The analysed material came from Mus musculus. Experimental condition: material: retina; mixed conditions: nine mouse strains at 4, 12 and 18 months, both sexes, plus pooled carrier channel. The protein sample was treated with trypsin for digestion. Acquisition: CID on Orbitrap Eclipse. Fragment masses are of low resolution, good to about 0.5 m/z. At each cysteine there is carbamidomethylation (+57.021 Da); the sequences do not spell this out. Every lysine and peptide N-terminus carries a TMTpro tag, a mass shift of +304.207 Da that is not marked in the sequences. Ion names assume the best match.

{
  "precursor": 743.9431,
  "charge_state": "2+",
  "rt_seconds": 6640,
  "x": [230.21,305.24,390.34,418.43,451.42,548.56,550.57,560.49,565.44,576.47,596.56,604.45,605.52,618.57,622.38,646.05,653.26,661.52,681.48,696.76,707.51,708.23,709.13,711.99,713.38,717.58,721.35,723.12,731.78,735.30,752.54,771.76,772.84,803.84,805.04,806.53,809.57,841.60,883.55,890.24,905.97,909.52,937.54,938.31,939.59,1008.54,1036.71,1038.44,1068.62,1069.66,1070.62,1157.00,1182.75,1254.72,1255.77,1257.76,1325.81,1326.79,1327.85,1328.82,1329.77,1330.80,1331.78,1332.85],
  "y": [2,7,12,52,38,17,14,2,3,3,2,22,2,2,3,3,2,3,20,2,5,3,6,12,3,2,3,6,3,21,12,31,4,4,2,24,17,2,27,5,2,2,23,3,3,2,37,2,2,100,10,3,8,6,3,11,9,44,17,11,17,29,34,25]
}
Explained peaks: y_1 at 451.42, y_2 at 550.57, y_3 at 681.48, y_4 at 752.54, y_5 at 883.55, y_6 at 1069.66, b_1 at 418.43, b_2 at 604.45, b_4 at 806.53, b_5 at 937.54, b_6 at 1036.71, b_3-H2O at 717.58, a_1 at 390.34, a_2 at 576.47, a_3 at 707.51, a_5 at 909.52, b_2 13C at 605.52, y_6 13C at 1070.62
Putative peptide: IWMAMVK
Assignment confidence: 0.99
Modified residues: only the fixed ones
Chemical formula: C57[13C]14H117N11[15N]4O14S2
Monoisotopic mass: 1485.8697 Da
Precursor error: +1.3 ppm
Backbone bonds with an ion: 6 of 6
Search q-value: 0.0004
Organism: Mus musculus
Neutral mass: 1485.872 Da
Order taken from the database: none